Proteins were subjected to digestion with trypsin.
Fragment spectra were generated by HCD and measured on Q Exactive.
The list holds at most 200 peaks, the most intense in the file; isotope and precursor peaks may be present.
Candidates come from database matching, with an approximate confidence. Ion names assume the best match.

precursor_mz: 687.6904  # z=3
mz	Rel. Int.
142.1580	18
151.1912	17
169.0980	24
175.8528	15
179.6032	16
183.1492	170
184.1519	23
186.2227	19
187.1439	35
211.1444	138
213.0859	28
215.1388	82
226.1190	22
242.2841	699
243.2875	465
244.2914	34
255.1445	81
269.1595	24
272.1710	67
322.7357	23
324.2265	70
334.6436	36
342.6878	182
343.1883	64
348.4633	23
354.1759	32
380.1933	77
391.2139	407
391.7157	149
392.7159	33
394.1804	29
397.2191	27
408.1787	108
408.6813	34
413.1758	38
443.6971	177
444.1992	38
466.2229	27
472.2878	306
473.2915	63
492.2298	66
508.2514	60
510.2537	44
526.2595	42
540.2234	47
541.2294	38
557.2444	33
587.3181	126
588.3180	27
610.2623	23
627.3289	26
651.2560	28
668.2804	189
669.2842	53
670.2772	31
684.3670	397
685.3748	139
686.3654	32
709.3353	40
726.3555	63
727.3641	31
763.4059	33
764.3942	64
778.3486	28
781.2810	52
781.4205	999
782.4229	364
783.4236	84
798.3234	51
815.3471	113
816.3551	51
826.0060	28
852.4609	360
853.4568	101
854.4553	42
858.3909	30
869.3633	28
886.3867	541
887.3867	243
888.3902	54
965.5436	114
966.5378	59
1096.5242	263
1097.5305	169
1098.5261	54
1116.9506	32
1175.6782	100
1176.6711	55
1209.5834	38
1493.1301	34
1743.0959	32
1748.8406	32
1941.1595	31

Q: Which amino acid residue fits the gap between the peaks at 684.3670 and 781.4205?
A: Delta = 97.0535; match: proline (P) (residue mass 97.0528).

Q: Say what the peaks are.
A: 272.17 = y2; 472.29 = y4; 587.32 = y5; 684.37 = y6; 342.69 = y6^2+; 781.42 = y7; 391.21 = y7^2+; 852.46 = y8; 965.54 = y9; 1175.68 = y11; 540.22 = b5; 668.28 = b6; 815.35 = b7; 886.39 = b8; 1096.52 = b10; 255.14 = y2-17; 763.41 = y7-18; 764.39 = y7-17; 651.26 = b6-17; 798.32 = b7-17; 869.36 = b8-17; 858.39 = a8; 169.10 = internal-AP; 183.15 = internal-PL-28; 211.14 = internal-PL; 213.09 = internal-PD; 226.12 = internal-PQ; 324.23 = internal-PLL; 354.18 = internal-PQQ; 380.19 = internal-PGPQ; 508.25 = internal-PGPQQ; 510.25 = internal-PPDTV; 184.15 = internal-PL-28 13C; 343.19 = y6^2+ 13C; 391.72 = y7^2+ 13C; 473.29 = y4 13C; 588.32 = y5 13C; 669.28 = b6 13C; 685.37 = y6 13C; 782.42 = y7 13C; 783.42 = y7 13C2; 816.36 = b7 13C; 853.46 = y8 13C; 854.46 = y8 13C2; 887.39 = b8 13C; 888.39 = b8 13C2; 1097.53 = b10 13C; 1098.53 = b10 13C2

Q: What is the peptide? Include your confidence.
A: C[Carbamidomethyl]PGPQQFAPLLAPPDTVPR, probability 99%

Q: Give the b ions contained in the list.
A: b5, b6, b7, b8 and b10.

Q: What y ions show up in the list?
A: y2, y4, y5, y6, y7, y8, y9 and y11.

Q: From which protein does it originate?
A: LysM domain-containing GPI-anchored protein 1 (LYM1, Q93ZH0, Arabidopsis thaliana), residues 325 to 343.